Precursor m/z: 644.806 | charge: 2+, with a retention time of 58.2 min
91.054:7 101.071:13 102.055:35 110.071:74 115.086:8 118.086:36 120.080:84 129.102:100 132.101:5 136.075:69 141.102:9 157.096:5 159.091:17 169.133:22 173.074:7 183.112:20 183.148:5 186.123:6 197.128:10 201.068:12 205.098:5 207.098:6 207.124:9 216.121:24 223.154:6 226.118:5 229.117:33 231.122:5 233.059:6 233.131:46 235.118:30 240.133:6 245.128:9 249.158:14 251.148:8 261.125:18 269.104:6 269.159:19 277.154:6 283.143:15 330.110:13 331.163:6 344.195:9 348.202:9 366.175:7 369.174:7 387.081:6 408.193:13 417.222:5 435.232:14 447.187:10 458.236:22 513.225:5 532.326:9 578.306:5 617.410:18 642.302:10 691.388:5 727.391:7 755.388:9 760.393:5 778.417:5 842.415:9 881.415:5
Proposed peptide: M[Oxidation]LFPHISPCEV, confident
Formula: C58H89N13O16S2; Calculated monoisotopic mass: 1287.5992 Da; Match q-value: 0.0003; Protein: Prostate tumor-overexpressed gene 1 protein (PTOV1, Q86YD1); Neutral mass: 1287.597 Da; Order taken from the database: M1-L2, P4-H5, P8-E10
Annotation: 102.06 (imm. E), 110.07 (imm. H), 118.09 (y1), 120.08 (imm. F), 197.13 (b2-CH4SO), 229.12 (y2-H2O), 233.13 (a2), 261.13 (b2), 330.11 (int. PCE), 344.20 (b3-CH4SO), 348.20 (int. PHI), 408.19 (b3), 435.23 (int. PHIS), 447.19 (y4), 578.31 (b5-CH4SO), 642.30 (b5), 691.39 (b6-CH4SO), 727.39 (a6), 755.39 (b6), 778.42 (b7-CH4SO), 842.42 (b7), 881.42 (y8)

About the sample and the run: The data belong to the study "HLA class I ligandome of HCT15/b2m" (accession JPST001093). The biological material was derived from Homo sapiens. The peptides went into the measurement without being digested by a protease. Source instrument: Q Exactive.